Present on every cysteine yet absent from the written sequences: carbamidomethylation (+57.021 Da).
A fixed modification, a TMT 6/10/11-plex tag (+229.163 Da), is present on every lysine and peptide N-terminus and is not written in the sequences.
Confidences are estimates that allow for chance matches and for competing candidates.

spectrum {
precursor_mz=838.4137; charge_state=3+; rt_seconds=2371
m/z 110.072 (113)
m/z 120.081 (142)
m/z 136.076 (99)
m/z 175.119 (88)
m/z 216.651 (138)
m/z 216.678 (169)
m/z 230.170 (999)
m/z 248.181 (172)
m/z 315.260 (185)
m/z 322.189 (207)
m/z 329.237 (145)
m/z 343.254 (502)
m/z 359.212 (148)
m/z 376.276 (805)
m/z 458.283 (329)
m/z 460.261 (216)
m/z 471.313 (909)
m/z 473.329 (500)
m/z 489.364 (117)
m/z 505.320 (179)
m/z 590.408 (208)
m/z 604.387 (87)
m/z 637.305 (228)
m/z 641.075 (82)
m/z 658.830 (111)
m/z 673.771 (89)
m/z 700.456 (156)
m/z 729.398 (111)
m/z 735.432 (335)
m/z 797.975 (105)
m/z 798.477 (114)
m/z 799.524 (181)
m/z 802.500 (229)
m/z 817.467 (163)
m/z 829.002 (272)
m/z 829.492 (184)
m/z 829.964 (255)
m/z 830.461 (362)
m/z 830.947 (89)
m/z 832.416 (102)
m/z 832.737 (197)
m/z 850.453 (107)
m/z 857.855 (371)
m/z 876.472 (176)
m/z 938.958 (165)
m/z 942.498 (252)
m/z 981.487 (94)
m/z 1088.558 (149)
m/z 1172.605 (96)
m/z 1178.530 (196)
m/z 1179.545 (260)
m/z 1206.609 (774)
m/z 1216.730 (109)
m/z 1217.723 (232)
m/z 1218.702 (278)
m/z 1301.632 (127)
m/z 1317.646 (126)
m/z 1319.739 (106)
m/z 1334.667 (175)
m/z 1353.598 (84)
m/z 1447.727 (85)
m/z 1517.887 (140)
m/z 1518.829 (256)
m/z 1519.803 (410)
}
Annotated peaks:
| m/z | ion |
|---|---|
| 376.276 | y1 +K |
| 489.364 | y2 +I |
| 700.456 | y4 +PN |
| 799.524 | y5 +V |
| 938.958 | y14²⁺ |
| 637.305 | b3 +YED |
| 857.855 | b12²⁺ |
| 460.261 | y6-NH3²⁺ |
| 832.416 | precursor-H2O³⁺ |
| 832.737 | precursor-NH3³⁺ |
| 110.072 | Imm-H |
| 136.076 | Imm-Y |
| 230.170 | tag ion |
Possible peptides:
  YEDICPSTHNMDVPNIK with a sodium ion in place of a proton (+21.982 Da) (unlocalised), 40%
  another sequence or form, 60%
Measured neutral mass: 2512.219 Da

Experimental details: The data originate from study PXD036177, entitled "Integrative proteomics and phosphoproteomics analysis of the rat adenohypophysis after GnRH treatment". Species of origin: Rattus norvegicus. Proteins were cut into peptides with trypsin. Spectra from Q Exactive HF, fragmentation method HCD.